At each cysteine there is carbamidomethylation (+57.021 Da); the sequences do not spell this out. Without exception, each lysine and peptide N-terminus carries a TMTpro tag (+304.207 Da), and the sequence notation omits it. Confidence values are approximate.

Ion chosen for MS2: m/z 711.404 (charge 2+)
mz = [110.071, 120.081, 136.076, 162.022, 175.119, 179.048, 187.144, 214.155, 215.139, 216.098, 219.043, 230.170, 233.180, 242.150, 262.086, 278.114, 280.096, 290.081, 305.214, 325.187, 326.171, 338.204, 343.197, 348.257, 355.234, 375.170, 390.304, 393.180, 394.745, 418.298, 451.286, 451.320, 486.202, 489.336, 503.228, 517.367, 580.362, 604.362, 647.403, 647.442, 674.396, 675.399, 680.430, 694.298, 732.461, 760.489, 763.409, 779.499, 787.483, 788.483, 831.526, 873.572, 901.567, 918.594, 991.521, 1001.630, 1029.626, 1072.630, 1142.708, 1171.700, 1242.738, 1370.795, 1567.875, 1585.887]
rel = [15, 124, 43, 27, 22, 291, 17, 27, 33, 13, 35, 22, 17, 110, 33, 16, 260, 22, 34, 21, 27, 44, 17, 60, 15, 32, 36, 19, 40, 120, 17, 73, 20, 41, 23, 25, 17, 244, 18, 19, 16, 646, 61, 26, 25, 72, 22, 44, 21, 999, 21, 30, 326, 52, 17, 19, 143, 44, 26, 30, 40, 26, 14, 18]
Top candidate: IADALLQLTC
Match confidence: 99%
Mods: only the fixed ones
Calculated mass: 1420.7920 Da
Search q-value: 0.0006
Specificity: one end was not made by the enzyme
Order taken from the database: none
Peak annotations:
179.05 → y1
187.14 → int LT-CO
214.16 → int LQ-CO
215.14 → int LT
242.15 → int LQ
262.09 → y2-H2O
280.10 → y2
305.21 → whole tag
325.19 → int QLT-H2O
343.20 → int QLT
355.23 → int LLQ
375.17 → y3-H2O
390.30 → a1
393.18 → y3
418.30 → b1
489.34 → b2
503.23 → y4-H2O
604.36 → b3
647.40 → a4
675.40 → b4
760.49 → a5
788.48 → b5
873.57 → a6
901.57 → b6
1001.63 → a7
1029.63 → b7
1142.71 → b8

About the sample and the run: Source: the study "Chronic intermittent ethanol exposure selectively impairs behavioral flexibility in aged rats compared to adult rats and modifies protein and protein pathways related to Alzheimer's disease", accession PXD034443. Organism of origin: Rattus norvegicus. Conditions of this sample: material: hippocampus; time: aged (70 weeks old at start); tmt mix: ethanol gavage and water gavage rats; fraction: 13. Proteins were digested with trypsin. The instrument was Q Exactive HF.